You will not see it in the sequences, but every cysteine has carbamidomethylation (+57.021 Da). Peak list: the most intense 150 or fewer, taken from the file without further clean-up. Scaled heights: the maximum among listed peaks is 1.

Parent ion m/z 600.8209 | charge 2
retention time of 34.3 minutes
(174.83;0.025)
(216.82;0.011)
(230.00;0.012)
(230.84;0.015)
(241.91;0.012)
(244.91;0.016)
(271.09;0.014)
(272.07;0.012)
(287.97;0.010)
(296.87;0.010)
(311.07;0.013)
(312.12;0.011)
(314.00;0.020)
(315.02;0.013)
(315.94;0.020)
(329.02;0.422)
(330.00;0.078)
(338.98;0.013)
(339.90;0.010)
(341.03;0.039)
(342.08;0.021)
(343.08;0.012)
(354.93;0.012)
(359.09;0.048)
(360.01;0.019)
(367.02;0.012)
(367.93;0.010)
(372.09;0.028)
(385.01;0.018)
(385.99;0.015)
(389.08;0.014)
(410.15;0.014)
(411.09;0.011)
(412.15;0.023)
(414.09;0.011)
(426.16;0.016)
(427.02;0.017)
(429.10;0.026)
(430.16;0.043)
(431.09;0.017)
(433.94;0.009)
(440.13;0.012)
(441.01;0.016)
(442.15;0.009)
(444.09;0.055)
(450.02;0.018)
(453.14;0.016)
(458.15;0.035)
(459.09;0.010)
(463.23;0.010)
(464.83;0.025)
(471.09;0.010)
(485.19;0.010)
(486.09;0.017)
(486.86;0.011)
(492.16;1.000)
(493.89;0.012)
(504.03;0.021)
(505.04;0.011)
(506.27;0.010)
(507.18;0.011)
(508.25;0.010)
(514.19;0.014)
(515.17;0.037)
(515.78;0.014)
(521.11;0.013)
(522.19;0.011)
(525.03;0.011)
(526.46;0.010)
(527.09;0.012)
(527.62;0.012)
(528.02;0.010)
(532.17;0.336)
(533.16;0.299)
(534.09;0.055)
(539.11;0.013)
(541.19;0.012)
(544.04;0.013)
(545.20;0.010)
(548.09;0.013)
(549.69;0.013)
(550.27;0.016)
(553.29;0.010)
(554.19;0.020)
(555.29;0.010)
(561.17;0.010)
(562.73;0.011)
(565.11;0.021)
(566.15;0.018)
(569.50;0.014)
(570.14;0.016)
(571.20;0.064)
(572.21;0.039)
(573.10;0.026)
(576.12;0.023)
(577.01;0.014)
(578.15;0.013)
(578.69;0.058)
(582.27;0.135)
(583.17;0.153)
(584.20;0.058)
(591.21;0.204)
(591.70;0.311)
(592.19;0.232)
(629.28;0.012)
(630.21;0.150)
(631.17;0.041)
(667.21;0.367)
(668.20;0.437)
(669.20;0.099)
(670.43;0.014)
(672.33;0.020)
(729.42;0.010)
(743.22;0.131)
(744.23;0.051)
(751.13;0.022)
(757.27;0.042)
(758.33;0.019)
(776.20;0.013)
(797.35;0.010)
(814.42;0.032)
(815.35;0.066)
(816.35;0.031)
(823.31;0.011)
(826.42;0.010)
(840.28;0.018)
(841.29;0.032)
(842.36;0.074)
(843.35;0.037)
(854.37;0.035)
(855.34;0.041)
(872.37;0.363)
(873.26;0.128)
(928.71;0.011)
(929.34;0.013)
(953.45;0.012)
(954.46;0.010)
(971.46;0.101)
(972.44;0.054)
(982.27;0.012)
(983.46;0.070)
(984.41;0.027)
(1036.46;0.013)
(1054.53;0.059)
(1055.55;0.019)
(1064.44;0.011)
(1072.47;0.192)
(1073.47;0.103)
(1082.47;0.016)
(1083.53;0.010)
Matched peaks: 329.02 -> y_3, 341.03 -> b_3-18, 359.09 -> b_3, 372.09 -> y_6(2+), 430.16 -> a_4, 444.09 -> y_4, 458.15 -> b_4, 459.09 -> b_4+i, 571.20 -> b_5, 591.70 -> prec-18(2+), 630.21 -> y_5, 631.17 -> y_5+i, 743.22 -> y_6, 744.23 -> y_6+i, 757.27 -> b_6, 758.33 -> b_6+i, 842.36 -> y_7, 843.35 -> y_7+i, 854.37 -> b_7-18, 855.34 -> b_7-17, 872.37 -> b_7, 873.26 -> b_7+i, 971.46 -> y_8, 972.44 -> y_8+i, 1054.53 -> y_9-18, 1055.55 -> y_9-18+i, 1072.47 -> y_9, 1073.47 -> y_9+i
Candidate: KTEVIWN[+0.9840]GPR
Chance of being right: 0.99
Formula: C54H85N15O16
Mass error: -2.2 ppm
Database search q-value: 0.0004
Neutral mass: 1199.627 Da
Stretches of unproven order: G8-R10

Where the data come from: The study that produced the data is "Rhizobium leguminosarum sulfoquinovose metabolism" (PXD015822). Biological source: Rhizobium cf. leguminosarum. Sample details: material: whole cell lysate; treatment: sulfoquinovose. Proteolysis: trypsin. Instrument: LTQ Orbitrap Elite; fragmentation: CID. Fragment masses are of low resolution, good to about 0.5 m/z.